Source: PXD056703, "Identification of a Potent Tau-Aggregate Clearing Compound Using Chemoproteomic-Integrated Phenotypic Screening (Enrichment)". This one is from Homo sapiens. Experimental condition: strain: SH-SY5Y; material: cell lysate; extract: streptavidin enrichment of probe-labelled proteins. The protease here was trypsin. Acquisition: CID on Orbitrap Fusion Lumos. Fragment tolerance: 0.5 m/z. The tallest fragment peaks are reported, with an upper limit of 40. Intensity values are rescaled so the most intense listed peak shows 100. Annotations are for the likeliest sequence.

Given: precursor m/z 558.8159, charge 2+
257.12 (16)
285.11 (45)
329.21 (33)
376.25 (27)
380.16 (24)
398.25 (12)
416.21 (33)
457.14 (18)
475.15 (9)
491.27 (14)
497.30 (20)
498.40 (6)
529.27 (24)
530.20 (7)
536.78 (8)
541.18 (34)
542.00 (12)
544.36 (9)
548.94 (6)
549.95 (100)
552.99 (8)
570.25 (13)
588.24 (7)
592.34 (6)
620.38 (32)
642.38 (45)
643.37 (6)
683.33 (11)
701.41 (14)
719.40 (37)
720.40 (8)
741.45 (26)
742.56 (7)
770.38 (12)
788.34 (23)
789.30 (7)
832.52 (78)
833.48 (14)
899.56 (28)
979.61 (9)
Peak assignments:
376.25,y1
491.27,y2
620.38,y3
719.40,y4
832.52,y5
979.61,y6
285.11,b2
398.25,b3
497.30,b4
741.45,b6
701.41,y4-18
380.16,b3-18
257.12,a2
549.95,precursor-18(2+)
498.40,b4 isotope
720.40,y4 isotope
742.56,b6 isotope
833.48,y5 isotope
Best hit: HFLVEDK[TMT6plex]
Certainty: 0.99
Elemental formula: C49[13C]4H82N11[15N]O14
Share of listed intensity explained: 58%
Bonds covered: 6 of 6
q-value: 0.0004
Organism: Homo sapiens
Observed mass: 1115.617 Da